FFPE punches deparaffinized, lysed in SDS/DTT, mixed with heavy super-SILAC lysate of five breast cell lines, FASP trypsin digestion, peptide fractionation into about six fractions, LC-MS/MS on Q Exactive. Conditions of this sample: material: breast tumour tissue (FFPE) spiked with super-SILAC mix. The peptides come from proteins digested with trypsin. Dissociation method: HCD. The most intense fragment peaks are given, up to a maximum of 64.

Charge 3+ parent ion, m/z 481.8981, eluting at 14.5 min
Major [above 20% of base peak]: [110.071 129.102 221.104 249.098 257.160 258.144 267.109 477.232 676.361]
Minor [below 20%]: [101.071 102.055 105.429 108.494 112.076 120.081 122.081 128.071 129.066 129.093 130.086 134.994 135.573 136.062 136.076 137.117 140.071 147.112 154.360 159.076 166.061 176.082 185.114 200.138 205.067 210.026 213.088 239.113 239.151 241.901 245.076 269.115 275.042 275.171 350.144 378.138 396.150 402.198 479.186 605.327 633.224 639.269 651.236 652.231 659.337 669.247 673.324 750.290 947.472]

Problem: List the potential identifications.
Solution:
- EHETN(deam)GVAKSDQK - 99%

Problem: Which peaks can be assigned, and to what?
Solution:
m/z 147.112: y1
m/z 275.171: y2
m/z 477.232: y4
m/z 605.327: y5
m/z 676.361: y6
m/z 947.472: y9
m/z 267.109: b2
m/z 396.150: b3
m/z 669.247: b6
m/z 129.102: y1-H2O
m/z 130.086: y1-NH3
m/z 257.160: y2-H2O
m/z 258.144: y2-NH3
m/z 659.337: y6-NH3
m/z 249.098: b2-H2O
m/z 378.138: b3-H2O
m/z 479.186: b4-H2O
m/z 651.236: b6-H2O
m/z 102.055: a1
m/z 239.113: a2
m/z 200.138: internal AK
m/z 402.198: internal AKSD
m/z 101.071: immonium Q
m/z 110.071: immonium H

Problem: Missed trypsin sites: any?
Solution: No cut occurred after K9, so the count is 1.

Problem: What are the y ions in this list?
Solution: y1, y2, y4, y5, y6 and y9.

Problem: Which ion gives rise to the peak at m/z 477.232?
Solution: At m/z 477.232 the ion is y4, which denotes the last 4 residues (SDQK), charge 1+.